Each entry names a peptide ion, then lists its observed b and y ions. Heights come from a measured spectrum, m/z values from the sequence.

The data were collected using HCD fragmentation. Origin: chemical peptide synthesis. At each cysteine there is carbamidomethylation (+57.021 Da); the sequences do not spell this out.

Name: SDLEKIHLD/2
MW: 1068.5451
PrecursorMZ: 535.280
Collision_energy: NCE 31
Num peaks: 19
134.045 3 y1+
203.066 49 b2+
247.129 49 y2+
316.150 28 b3+
377.708 3 y6++
384.188 49 y3+
412.219 76 b7++
434.250 100 y7++
445.193 18 b4+
468.761 35 b8++
491.764 33 y8++
497.272 25 y4+
573.288 6 b5+
625.367 49 y5+
686.372 19 b6+
754.409 57 y6+
823.431 61 b7+
867.493 27 y7+
982.520 4 y8+

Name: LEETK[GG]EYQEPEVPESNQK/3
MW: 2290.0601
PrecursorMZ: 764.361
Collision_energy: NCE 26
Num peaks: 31
147.113 3 y1+
243.134 23 b2+
351.674 20 y6++
372.177 5 b3+
401.209 2 y7++
473.224 6 b4+
476.246 5 y4+
504.238 2 b7++
514.256 42 y9++
568.267 4 b8++
632.788 7 b9++
681.315 3 b10++
702.342 100 y6+
715.362 5 b5+
745.836 10 b11++
795.370 3 b12++
801.410 16 y7+
844.405 9 b6+
909.929 4 y14++
930.453 7 y8+
960.453 4 y15++
1007.468 9 b7+
1024.974 13 y16++
1027.505 65 y9+
1089.495 3 y17++
1135.527 9 b8+
1156.548 9 y10+
1264.569 20 b9+
1284.607 5 y11+
1447.670 3 y12+
1490.665 3 b11+

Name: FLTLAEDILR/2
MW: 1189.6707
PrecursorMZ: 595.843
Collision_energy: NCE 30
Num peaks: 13
175.119 7 y1+
261.160 35 b2+
288.203 3 y2+
362.207 19 b3+
401.287 8 y3+
415.243 4 y7++
465.766 3 y8++
516.314 9 y4+
645.357 27 y5+
716.394 70 y6+
829.478 37 y7+
930.525 100 y8+
1043.609 5 y9+

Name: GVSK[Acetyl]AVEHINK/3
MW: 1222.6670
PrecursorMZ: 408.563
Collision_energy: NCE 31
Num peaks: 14
131.081 4 y2++
147.113 32 y1+
157.097 44 b2+
244.129 14 b3+
261.156 36 y2+
320.674 4 y5++
374.240 20 y3+
405.727 17 y7++
490.780 15 y8++
511.299 34 y4+
534.296 8 y9++
640.341 37 y5+
739.410 41 y6+
810.447 100 y7+

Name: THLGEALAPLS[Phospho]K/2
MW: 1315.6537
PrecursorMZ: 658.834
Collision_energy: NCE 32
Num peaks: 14
147.113 7 y1+
239.114 100 b2+
314.111 4 y2+
352.198 46 b3+
409.219 2 b4+
524.248 13 y4+
538.262 9 b5+
595.285 5 y5+
608.310 2 y11++
609.299 10 b6+
722.383 11 b7+
793.420 18 b8+
965.470 5 y9+
1078.554 3 y10+

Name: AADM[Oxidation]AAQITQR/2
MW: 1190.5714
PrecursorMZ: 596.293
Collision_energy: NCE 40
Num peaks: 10
143.081 12 b2+
175.119 100 y1+
258.108 22 b3+
303.178 7 y2+
404.225 17 y3+
405.144 4 b4+
517.309 18 y4+
645.368 27 y5+
716.405 36 y6+
787.442 30 y7+

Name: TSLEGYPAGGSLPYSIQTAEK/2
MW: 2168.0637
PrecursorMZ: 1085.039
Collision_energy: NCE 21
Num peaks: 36
147.113 4 y1+
276.155 6 y2+
302.171 2 b3+
347.193 6 y3+
431.214 9 b4+
448.240 9 y4+
488.235 7 b5+
576.299 16 y5+
651.298 71 b6+
689.383 4 y6+
748.351 3 b7+
759.894 39 y15++
776.415 9 y7+
819.388 9 b8+
841.425 11 y16++
869.936 12 y17++
876.410 4 b9+
933.431 4 b10+
934.457 8 y18++
939.478 2 y8+
990.999 7 y19++
1020.463 5 b11+
1036.531 53 y9+
1133.547 18 b12+
1149.615 8 y10+
1236.647 6 y11+
1293.668 7 y12+
1350.690 14 y13+
1393.663 3 b14+
1421.727 4 y14+
1518.780 100 y15+
1593.780 2 b16+
1681.843 2 y16+
1721.838 2 b17+
1738.865 4 y17+
1822.886 1 b18+

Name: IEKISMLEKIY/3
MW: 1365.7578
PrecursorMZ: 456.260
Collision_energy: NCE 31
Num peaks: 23
182.081 48 y1+
243.134 37 b2+
286.176 3 b5++
295.165 32 y2+
333.197 10 y5++
351.696 6 b6++
371.229 100 b3+
423.260 41 y3+
484.313 62 b4+
498.775 13 y8++
536.807 18 b9++
552.303 57 y4+
562.823 24 y9++
571.345 14 b5+
627.344 58 y10++
665.387 30 y5+
702.385 57 b6+
796.427 9 y6+
815.470 18 b7+
883.459 19 y7+
944.512 5 b8+
996.543 13 y8+
1072.607 5 b9+

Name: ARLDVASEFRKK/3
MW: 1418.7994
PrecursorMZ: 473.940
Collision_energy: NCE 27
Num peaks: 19
147.113 19 y1+
289.692 25 y4++
354.214 6 y5++
397.730 38 y6++
431.309 6 y3+
433.248 19 y7++
456.257 88 b4+
482.782 19 y8++
555.325 100 b5+
573.307 12 b10++
578.377 38 y4+
596.838 6 y10++
626.362 50 b6+
637.354 69 b11++
707.420 25 y5+
713.394 12 b7+
794.452 56 y6+
842.437 12 b8+
865.489 12 y7+

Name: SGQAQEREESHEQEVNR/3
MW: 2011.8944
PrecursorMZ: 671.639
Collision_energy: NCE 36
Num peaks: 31
145.061 26 b2+
175.119 30 y1+
273.119 30 b3+
289.162 13 y2+
344.156 15 b4+
388.230 33 y3+
456.220 32 y7++
499.736 23 y8++
517.273 36 y4+
620.271 18 b11++
628.779 2 y10++
645.331 89 y5+
684.792 21 b12++
706.829 21 y11++
748.822 12 b13++
757.359 14 b7+
771.351 19 y12++
774.374 100 y6+
813.343 14 b14++
835.380 43 y13++
862.877 14 b15++
870.898 97 y14++
886.401 3 b8+
934.928 14 y15++
963.438 12 y16++
998.465 16 y8+
1015.444 31 b9+
1102.476 40 b10+
1127.508 3 y9+
1239.535 3 b11+
1256.550 3 y10+

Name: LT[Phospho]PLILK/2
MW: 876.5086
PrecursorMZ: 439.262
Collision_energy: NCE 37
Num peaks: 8
147.113 79 y1+
260.197 100 y2+
292.213 16 y5++
295.105 15 b2+
373.281 63 y3+
392.158 4 b3+
486.365 46 y4+
583.418 79 y5+

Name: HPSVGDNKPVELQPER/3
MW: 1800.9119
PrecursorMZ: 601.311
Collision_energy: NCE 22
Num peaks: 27
175.119 7 y1+
235.119 85 b2+
322.151 1 b3+
401.214 14 y3+
418.206 9 b8++
421.219 3 b4+
466.733 7 b9++
484.264 71 y8++
516.267 9 b10++
529.273 10 y4+
548.311 3 y9++
580.788 9 b11++
593.268 39 b6+
605.333 64 y10++
637.330 6 b12++
642.357 12 y5+
691.357 9 y12++
701.360 10 b13++
707.311 7 b7+
740.891 4 y13++
771.400 12 y6+
784.407 100 y14++
814.407 6 b15++
832.934 65 y15++
835.406 19 b8+
870.468 6 y7+
967.521 39 y8+

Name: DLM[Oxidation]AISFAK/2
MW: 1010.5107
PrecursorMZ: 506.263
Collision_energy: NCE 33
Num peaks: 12
147.113 27 y1+
218.150 29 y2+
229.118 32 b2+
365.218 25 y3+
376.154 30 b3+
392.207 8 y7++
447.191 9 b4+
448.749 3 y8++
452.250 74 y4+
565.334 39 y5+
636.372 100 y6+
783.407 58 y7+